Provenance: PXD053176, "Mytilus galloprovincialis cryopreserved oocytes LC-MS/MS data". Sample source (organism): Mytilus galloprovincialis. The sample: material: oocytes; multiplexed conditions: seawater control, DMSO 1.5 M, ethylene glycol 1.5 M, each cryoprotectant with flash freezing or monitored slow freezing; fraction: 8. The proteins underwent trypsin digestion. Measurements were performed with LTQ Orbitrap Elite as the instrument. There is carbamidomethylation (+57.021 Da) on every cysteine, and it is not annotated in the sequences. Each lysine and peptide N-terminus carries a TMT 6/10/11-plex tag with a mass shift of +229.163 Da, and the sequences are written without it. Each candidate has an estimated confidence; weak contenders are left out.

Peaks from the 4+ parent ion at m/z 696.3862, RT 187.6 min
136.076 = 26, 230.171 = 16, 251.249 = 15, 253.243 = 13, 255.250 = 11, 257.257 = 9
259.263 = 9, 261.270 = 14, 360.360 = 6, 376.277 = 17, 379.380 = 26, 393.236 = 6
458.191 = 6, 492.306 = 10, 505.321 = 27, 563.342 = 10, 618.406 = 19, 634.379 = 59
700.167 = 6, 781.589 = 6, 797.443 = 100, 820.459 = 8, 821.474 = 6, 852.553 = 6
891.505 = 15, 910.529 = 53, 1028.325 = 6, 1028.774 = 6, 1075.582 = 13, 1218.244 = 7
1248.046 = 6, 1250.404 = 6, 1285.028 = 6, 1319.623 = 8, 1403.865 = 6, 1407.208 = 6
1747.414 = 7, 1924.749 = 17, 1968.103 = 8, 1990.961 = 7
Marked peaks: y1 +K 376.277, y2 +E 505.321, y3 +L 618.406, y5 +SD 820.459, y6 +A 891.505, y8 +PS 1075.582, b1 +Y 393.236, b2 +V 492.306, b3 +A 563.342, b4 +A 634.379, b5 +Y 797.443, b6 +L 910.529, int(PSASD) 458.191, immonium Y 136.076, tag ion 230.171
Likeliest peptide: YVAAYLLASLGGNANPSASDLEK, probability 99%
Modifications: only the fixed ones
Chemical formula: C119[13C]8H202N28[15N]2O39
Matched intensity: 64%
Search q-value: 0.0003
Neutral mass: 2781.516 Da
Stretches of unproven order: L7-N15, P16-S17, S19-D20